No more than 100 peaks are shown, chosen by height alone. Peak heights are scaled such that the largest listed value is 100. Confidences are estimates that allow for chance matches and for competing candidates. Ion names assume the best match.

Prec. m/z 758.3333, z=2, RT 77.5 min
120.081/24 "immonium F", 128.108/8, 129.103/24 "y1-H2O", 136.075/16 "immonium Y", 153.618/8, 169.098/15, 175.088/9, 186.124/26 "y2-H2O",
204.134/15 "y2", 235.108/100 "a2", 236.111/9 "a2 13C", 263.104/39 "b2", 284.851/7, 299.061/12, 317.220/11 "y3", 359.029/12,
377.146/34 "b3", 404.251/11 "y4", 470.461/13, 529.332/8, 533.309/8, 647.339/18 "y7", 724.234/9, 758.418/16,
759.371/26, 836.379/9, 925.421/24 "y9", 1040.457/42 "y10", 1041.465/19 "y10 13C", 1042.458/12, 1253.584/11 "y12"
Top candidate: DFNVDYDDAGSIGK - very high
Calculated monoisotopic mass: 1514.6525 Da
Mass error: -0.3 ppm
Stretches of unproven order: D1-F2, Y6-D7, D8-G10, G13-K14

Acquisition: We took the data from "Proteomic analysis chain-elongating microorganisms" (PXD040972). A chain-elongating enrichment culture dominated by Clostridium kluyveri was grown in batch bioreactors with ethanol as the only substrate (or with added acetate or butyrate) to test whether the catabolic stoichiometry shifts, for example to direct ethanol-to-hexanoate conversion. Whole-cell shotgun proteomics compared biomass from the inoculum with samples taken at the start of later metabolic phases of the ethanol-only batch, each injected in technical replicate. Experimental condition: organism: Clostridium kluyveri-dominated enrichment culture; material: cell pellet; medium: mineral medium. Proteins were subjected to digestion with trypsin. Precursors were fragmented using HCD; instrument: Q Exactive.